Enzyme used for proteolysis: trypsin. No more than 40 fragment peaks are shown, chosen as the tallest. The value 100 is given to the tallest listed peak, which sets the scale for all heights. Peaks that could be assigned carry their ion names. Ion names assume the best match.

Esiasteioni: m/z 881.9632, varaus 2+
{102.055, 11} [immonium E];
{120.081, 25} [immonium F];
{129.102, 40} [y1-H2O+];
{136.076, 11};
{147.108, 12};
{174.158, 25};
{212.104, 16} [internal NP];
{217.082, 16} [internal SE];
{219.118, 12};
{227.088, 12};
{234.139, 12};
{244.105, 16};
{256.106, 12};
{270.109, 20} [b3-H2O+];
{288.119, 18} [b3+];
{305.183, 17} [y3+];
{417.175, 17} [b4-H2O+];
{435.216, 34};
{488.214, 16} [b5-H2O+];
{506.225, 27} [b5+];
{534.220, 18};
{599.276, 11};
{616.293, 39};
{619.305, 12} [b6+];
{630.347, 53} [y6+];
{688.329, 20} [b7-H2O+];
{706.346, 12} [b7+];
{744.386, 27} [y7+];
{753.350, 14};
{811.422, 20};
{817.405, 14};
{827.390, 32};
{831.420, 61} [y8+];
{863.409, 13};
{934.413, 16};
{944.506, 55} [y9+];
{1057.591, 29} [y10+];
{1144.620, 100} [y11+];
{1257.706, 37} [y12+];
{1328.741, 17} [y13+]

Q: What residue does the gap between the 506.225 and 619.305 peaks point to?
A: The distance between the peaks is 113.080, which fits the residue mass of leucine or isoleucine (L/I), 113.084.

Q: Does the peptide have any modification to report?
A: No, there is none to report.

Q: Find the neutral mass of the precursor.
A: Evaluating 2 × (m/z − 1.00728) gives 1761.912 Da.

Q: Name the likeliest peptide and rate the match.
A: ASEFAISLLSNPEVASK (almost certain, 99%)

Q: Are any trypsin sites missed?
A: No missed cleavages.